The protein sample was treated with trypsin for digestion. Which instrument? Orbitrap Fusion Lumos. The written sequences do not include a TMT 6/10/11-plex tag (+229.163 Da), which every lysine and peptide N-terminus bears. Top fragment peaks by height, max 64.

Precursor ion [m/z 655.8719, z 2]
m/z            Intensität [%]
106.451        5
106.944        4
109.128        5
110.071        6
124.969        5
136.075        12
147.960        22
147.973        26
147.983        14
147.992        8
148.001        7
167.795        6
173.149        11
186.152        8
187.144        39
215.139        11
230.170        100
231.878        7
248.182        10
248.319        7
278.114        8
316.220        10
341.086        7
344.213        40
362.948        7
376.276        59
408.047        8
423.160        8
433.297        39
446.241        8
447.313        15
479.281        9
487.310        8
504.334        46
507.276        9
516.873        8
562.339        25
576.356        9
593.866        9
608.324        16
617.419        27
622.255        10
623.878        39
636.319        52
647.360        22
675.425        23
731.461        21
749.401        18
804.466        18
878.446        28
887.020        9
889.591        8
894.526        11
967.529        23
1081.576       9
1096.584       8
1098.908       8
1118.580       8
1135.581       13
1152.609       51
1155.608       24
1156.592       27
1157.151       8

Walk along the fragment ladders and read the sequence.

Charge 2+ and m/z 655.8719 put the neutral mass of the precursor at 1309.729 Da.

y series, C-terminal residue first, counted from water plus a proton (19.018):
y1 376.276: +357.258 = K(+229.16)
y2 433.297: +57.021 = G
y3 562.339: +129.042 = E
y4 675.425: +113.086 = L/I
y5 804.466: +129.041 = E
y6 967.529: +163.063 = Y
From the final y ion to the whole peptide (MH+): 343.21 = N with the terminal +229.16

In the b series, reading runs from the N-terminus and begins at a proton (1.007):
b1 344.213: +343.206 = N with the terminal +229.16
b2 507.276: +163.063 = Y
b3 636.319: +129.043 = E
b4 749.401: +113.082 = L/I
b5 878.446: +129.045 = E
Remainder from the last b ion to MH+ minus water: 414.28 = possibly G + K(+229.16) (order not shown)

matched_peptide = NYELEGK; calculated_mass = 1309.728 Da. Telling L from I takes more than these masses.

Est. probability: 99%
Matched peaks:
| m/z | ion |
|---|---|
| 136.075 | imm Y |
| 230.170 | whole tag |
| 316.220 | a1 |
| 344.213 | b1 |
| 376.276 | y1 |
| 433.297 | y2 |
| 479.281 | a2 |
| 507.276 | b2 |
| 562.339 | y3 |
| 608.324 | a3 |
| 636.319 | b3 |
| 647.360 | precursor-NH3++ |
| 675.425 | y4 |
| 749.401 | b4 |
| 804.466 | y5 |
| 878.446 | b5 |
| 967.529 | y6 |